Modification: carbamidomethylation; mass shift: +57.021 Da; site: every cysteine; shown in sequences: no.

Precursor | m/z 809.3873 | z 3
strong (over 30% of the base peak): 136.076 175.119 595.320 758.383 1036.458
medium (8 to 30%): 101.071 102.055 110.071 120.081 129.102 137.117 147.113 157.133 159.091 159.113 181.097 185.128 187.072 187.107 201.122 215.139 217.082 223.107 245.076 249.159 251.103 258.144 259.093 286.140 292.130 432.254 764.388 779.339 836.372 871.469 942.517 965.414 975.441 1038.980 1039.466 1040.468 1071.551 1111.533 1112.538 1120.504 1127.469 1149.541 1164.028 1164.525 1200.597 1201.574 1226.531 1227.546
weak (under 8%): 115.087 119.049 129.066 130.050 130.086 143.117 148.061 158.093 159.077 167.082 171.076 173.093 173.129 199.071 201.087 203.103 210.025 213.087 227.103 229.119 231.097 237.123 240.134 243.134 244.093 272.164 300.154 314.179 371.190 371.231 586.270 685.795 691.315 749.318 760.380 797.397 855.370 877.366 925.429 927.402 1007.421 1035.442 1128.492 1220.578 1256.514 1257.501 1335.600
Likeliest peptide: VSYQYRQDADEEALYYTGVR
Assignment confidence: very high, 99%
Modifications: none | Elemental formula: C107H156N28O37 | Theoretical neutral mass: 2425.1186 Da | Precursor mass error: +8.8 ppm | Intensity explained: 45% | Bond coverage: 14 of 19 | Protein match: Matrix-remodeling-associated protein 5 (MXRA5, Q9NR99) | Location: 403-422 | Organism: Homo sapiens | Stretches of unproven order: Q4-R6, Q7-D8, T17-V19
Identified fragments: 101.07: immonium Q | 102.06: immonium E | 136.08: immonium Y | 158.09: y1-NH3 | 159.11: a2 | 175.12: y1 | 187.11: b2 | 240.13: int TGV-H2O | 258.14: int TGV | 314.18: y3-NH3 | 432.25: y4 | 595.32: y5 | 758.38: y6 | 797.40: b6 | 871.47: y7 | 942.52: y8 | 1038.98: y17^2+ | 1039.47: b17-H2O^2+ | 1040.47: b8 | 1071.55: y9 | 1111.53: b9 | 1112.54: b9 13C | 1120.50: y18^2+ | 1164.03: y19^2+ | 1164.53: y19^2+ 13C | 1200.60: y10 | 1226.53: b10

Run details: The biological source of the sample is Homo sapiens. Digest: trypsin. Ion dissociation was performed by HCD.